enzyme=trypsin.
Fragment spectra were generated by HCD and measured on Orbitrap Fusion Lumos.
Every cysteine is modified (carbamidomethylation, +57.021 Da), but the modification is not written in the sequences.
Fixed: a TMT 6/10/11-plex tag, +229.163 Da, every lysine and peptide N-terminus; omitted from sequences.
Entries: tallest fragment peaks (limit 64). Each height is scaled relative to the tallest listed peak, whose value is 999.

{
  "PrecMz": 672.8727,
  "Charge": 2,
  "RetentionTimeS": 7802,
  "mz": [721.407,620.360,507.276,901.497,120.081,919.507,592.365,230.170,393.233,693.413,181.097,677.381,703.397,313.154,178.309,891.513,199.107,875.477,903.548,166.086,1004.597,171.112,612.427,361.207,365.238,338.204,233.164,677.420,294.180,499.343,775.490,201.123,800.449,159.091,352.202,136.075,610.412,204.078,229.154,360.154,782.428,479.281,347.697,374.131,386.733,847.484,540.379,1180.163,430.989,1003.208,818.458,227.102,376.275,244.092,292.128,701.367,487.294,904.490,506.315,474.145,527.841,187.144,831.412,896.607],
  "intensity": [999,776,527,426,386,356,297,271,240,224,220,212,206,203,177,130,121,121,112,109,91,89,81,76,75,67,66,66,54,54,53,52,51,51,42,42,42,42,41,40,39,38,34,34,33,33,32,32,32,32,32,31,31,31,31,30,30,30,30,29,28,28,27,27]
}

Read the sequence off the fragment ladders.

Precursor record: m/z 672.8727 | charge 2+ | neutral mass 1343.731 Da.

Stepping through the b ions from the N-terminus, beginning from a proton (1.007):
b1 393.233: +392.226 = Y with the terminal +229.16
b2 507.276: +114.043 = N
b3 620.360: +113.084 = L/I
b4 721.407: +101.047 = T
b5 818.458: +97.051 = P
b6 919.507: +101.049 = T
End of the b ladder to MH+ - H2O: 407.22 = a stretch that the mass alone does not identify

Putting the steps together: YNLTPT{407.22}. This is not a full sequence. Read L as L or I.

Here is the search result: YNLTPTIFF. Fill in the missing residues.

The gap of 407.22 is IFF, calculated 407.221.
Whole peptide: calculated 1343.733 Da, measured 1343.731.

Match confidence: almost certain, 99%
Peak assignments: 120.081 (imm F), 136.075 (imm Y), 166.086 (y1), 171.112 (int(TP-CO)), 181.097 (int(TP-H2O)), 199.107 (int(TP)), 230.170 (whole tag), 313.154 (y2), 365.238 (a1), 393.233 (b1), 479.281 (a2), 507.276 (b2), 592.365 (a3), 620.360 (b3), 693.413 (a4), 703.397 (b4-H2O), 721.407 (b4), 800.449 (b5-H2O), 818.458 (b5), 891.513 (a6), 901.497 (b6-H2O), 919.507 (b6)